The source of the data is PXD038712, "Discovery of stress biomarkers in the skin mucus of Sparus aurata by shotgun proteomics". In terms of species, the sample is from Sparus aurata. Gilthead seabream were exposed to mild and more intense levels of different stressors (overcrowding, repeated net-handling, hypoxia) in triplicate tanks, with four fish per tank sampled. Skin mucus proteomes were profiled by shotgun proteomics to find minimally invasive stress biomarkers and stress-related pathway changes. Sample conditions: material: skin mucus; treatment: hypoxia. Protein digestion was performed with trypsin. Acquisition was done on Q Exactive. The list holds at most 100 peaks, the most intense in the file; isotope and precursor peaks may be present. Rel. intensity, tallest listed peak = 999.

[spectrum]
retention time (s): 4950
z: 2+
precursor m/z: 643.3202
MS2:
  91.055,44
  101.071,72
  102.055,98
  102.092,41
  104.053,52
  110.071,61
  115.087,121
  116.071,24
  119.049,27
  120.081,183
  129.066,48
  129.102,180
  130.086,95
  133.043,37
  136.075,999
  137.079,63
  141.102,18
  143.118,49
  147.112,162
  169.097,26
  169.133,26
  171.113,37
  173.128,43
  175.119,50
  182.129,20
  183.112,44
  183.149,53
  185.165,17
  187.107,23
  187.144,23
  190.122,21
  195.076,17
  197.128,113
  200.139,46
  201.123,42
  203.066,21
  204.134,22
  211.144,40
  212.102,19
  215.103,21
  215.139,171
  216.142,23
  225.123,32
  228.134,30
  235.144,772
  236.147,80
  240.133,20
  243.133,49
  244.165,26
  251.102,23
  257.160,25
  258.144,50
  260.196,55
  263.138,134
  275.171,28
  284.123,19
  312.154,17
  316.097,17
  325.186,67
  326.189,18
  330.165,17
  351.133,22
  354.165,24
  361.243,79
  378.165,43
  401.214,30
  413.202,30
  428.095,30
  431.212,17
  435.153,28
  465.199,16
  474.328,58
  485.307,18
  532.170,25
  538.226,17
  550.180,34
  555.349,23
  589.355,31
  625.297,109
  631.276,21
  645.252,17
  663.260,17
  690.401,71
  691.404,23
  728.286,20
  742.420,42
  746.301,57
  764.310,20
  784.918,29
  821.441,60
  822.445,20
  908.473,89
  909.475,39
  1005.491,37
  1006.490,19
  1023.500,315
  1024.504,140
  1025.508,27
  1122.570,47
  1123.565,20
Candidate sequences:
#1 YVDSMTDLTIK (0.99)
Modified residues: none | Elemental formula: C56H92N12O20S | Theoretical neutral mass: 1284.6272 Da | Mass error: -1.0 ppm | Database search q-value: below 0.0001 | Protein: Proteasome 26S subunit, non-ATPase 12 (PSMD12, A0A671ULZ7) | Residues: 132-142 | Species: Sparus aurata | Measured neutral mass: 1284.626 Da | Order taken from the database: none
Fragment ions:
m/z 147.112: y1
m/z 260.196: y2
m/z 361.243: y3
m/z 474.328: y4
m/z 589.355: y5
m/z 690.401: y6
m/z 821.441: y7
m/z 908.473: y8
m/z 1023.500: y9
m/z 1122.570: y10
m/z 263.138: b2
m/z 378.165: b3
m/z 465.199: b4
m/z 129.102: y1-H2O
m/z 130.086: y1-NH3
m/z 1005.491: y9-H2O
m/z 235.144: a2
m/z 187.107: int(VD-CO)
m/z 187.144: int(LT-CO)
m/z 197.128: int(LT-H2O)
m/z 203.066: int(DS)
m/z 215.103: int(VD)
m/z 215.139: int(LT)
m/z 312.154: int(TDL-H2O)
m/z 330.165: int(TDL)
m/z 431.212: int(TDLT)
m/z 435.153: int(DSMT)
m/z 104.053: immonium M
m/z 136.075: immonium Y
m/z 137.079: immonium Y iso1
m/z 216.142: int(LT) iso1
m/z 236.147: a2 iso1
m/z 691.404: y6 iso1
m/z 822.445: y7 iso1
m/z 909.475: y8 iso1
m/z 1006.490: y9-H2O iso1
m/z 1024.504: y9 iso1
m/z 1025.508: y9 iso2
m/z 1123.565: y10 iso1